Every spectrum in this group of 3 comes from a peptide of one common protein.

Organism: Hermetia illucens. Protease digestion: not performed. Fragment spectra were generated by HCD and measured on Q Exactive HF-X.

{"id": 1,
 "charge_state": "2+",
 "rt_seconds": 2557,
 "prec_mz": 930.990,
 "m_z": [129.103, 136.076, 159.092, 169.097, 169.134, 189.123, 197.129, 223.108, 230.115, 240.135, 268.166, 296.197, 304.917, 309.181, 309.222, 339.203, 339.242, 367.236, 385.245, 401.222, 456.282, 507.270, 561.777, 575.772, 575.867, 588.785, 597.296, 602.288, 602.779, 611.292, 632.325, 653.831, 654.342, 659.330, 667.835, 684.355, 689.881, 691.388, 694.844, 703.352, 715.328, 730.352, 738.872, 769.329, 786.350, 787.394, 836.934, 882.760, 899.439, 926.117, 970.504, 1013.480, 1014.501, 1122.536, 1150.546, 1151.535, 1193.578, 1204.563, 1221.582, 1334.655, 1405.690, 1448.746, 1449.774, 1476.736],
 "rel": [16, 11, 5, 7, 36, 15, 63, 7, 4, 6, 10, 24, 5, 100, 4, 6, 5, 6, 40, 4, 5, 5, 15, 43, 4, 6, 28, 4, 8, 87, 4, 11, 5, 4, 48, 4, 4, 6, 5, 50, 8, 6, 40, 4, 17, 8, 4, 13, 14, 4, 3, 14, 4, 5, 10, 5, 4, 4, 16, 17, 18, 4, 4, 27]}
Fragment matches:
y(2) +VA	189.123
y(4) +PV	385.245
y(5) +A	456.282
b(3) +AAS	230.115
b(8)	786.350
b(9) +I	899.439
b(10) +N	1013.480
b(11) +H	1150.546
b(11)^2+	575.772
b(12) +A	1221.582
b(12)^2+	611.292
b(13) +I	1334.655
b(13)^2+	667.835
b(14) +A	1405.690
b(14)^2+	703.352
b(15) +A	1476.736
b(15)^2+	738.872
b(16)^2+ +P	787.394
b(17)^2+ +V	836.934
y(4)-H2O	367.236
b(8)-NH3	769.329
b(12)-NH3	1204.563
b(12)-H2O^2+	602.288
b(12)-NH3^2+	602.779
b(13)-NH3^2+	659.330
b(14)-NH3^2+	694.844
b(15)-NH3^2+	730.352
a(12)	1193.578
a(15)	1448.746
int. AP	169.097
int. PV-CO	169.134
int. PV	197.129
int. AAP	240.135
int. APV	268.166
int. PVV	296.197
int. AAPV	339.203
immonium Y	136.076
Shortlist:
1. AASYNAHAINHAIAAPVVA	99%

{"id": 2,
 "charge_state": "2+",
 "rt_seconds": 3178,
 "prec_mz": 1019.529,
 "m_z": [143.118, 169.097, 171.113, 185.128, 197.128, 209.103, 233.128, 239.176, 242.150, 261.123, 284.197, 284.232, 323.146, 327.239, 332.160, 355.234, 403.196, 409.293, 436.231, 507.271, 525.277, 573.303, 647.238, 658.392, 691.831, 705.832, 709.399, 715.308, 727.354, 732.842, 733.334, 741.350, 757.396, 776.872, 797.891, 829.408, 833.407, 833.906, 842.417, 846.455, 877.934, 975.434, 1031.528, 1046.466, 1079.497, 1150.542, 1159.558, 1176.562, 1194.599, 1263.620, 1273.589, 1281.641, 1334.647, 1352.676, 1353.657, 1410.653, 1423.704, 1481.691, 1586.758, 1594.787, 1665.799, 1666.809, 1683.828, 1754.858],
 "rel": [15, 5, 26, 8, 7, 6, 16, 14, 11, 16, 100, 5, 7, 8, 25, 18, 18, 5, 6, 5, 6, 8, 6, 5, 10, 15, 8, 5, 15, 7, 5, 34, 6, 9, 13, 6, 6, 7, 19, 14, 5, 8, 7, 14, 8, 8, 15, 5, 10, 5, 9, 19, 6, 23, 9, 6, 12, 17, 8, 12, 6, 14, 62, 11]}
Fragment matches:
y(5)	525.277
y(7) +AI	709.399
y(8) +H	846.455
y(10) +NA	1031.528
y(11) +Y	1194.599
y(12) +S	1281.641
y(13) +A	1352.676
y(14) +A	1423.704
y(15) +Y	1586.758
y(16) +P	1683.828
y(16)^2+	842.417
y(17) +A	1754.858
y(17)^2+	877.934
b(2) +GI	171.113
b(3) +I	284.197
b(4) +A	355.234
b(15)^2+	757.396
y(2)-H2O	185.128
y(12)-H2O	1263.620
y(13)-H2O	1334.647
y(16)-H2O	1665.799
y(16)-NH3	1666.809
y(16)-H2O^2+	833.407
y(16)-NH3^2+	833.906
a(2)	143.118
a(4)	327.239
int. AP	169.097
int. AH	209.103
int. PY-CO	233.128
int. PY	261.123
int. NAH	323.146
int. APY	332.160
int. APYA	403.196
int. HAIN	436.231
Shortlist:
1. GIIAPYAASYNAHAINHAIA	99%

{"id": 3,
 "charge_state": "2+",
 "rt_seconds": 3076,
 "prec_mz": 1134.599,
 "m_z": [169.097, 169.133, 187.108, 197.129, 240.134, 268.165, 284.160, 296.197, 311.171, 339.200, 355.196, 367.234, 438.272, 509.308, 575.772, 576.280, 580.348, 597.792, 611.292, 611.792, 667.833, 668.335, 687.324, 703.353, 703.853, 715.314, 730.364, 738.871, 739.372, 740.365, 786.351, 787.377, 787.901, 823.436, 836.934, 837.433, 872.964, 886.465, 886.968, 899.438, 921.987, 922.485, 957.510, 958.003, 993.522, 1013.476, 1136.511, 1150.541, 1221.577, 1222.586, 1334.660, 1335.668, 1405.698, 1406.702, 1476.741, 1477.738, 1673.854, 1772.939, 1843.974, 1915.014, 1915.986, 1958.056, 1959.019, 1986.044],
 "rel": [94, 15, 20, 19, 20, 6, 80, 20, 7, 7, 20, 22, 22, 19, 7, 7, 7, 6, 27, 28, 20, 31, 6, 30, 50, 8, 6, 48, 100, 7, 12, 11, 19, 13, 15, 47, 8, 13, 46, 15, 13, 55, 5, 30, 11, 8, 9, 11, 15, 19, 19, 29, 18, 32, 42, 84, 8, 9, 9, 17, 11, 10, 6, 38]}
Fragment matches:
y(2) +AP	187.108
y(3) +P	284.160
y(4) +A	355.196
b(7)	715.314
b(8) +A	786.351
b(9) +I	899.438
b(10) +N	1013.476
b(11) +H	1150.541
b(12) +A	1221.577
b(12)^2+	611.292
b(13) +I	1334.660
b(13)^2+	667.833
b(14) +A	1405.698
b(14)^2+	703.353
b(15) +A	1476.741
b(15)^2+	738.871
b(17)^2+ +PV	836.934
b(18)^2+ +V	886.465
b(19)^2+ +A	921.987
b(20)^2+ +A	957.510
y(2)-H2O	169.097
b(15)-NH3^2+	730.364
a(7)	687.324
int. AAP	240.134
int. APV	268.165
int. PVV	296.197
int. AAAP	311.171
int. AAPV	339.200
int. APVV	367.234
int. PVVAA	438.272
int. PVVAAA	509.308
b(12)^2+ isotope	611.792
b(13)^2+ isotope	668.335
b(14)^2+ isotope	703.853
b(12) isotope	1222.586
b(13) isotope	1335.668
Shortlist:
1. AASYNAHAINHAIAAPVVAAAPAP	99%

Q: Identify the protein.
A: Uncharacterized protein (HERILL_LOCUS5717, A0A7R8YRC1).

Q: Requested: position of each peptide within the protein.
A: GIIAPYAASYNAHAINHAIA (20-39), AASYNAHAINHAIAAPVVA (26-44), AASYNAHAINHAIAAPVVAAAPAP (26-49).

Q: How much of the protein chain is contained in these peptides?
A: 30 of 89 amino acid residues (34%).